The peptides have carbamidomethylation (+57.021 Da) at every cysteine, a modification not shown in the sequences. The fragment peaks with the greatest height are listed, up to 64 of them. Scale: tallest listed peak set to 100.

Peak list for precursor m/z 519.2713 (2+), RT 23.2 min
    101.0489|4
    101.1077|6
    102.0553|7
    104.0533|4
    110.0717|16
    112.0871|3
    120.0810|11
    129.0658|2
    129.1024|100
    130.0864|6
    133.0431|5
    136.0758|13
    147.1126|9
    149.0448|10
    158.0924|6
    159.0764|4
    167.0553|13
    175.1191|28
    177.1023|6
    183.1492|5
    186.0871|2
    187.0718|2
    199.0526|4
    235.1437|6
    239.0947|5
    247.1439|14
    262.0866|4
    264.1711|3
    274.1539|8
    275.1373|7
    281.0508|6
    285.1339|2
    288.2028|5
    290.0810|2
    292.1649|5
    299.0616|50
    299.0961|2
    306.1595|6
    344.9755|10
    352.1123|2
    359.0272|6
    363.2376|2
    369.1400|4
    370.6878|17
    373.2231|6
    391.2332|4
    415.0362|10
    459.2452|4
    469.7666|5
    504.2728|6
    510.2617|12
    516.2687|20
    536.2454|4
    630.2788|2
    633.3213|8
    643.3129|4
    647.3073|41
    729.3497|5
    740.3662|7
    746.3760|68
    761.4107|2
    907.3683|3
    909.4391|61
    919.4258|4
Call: KYVMGHFR
Posterior probability: 0.99
Chemical formula: C48H72N14O10S
Monoisotopic mass: 1036.5277 Da
Precursor error: +0.4 ppm
Protein match: Pro-opiomelanocortin (POMC, P01189)
Species: Homo sapiens
Measured neutral mass: 1036.528 Da
Fragment annotation:
* 101.1077 = a1
* 104.0533 = Imm-M
* 110.0717 = Imm-H
* 112.0871 = Imm-R-NH3
* 120.0810 = Imm-F
* 136.0758 = Imm-Y
* 158.0924 = y1-NH3
* 175.1191 = y1
* 264.1711 = a2
* 274.1539 = b2-H2O
* 275.1373 = b2-NH3
* 285.1339 = int(HF)
* 292.1649 = b2
* 363.2376 = a3
* 373.2231 = b3-H2O
* 391.2332 = b3
* 459.2452 = y3
* 510.2617 = parent-H2O(2+)
* 516.2687 = y4
* 630.2788 = y5-NH3
* 647.3073 = y5
* 729.3497 = y6-NH3
* 746.3760 = y6
* 909.4391 = y7

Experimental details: Source organism: Homo sapiens. Sample details: material: tumor tissue; clinical group: adamantinomatous craniopharyngioma. Proteins were cut into peptides with trypsin. Instrument: Q Exactive Plus; fragmentation: HCD.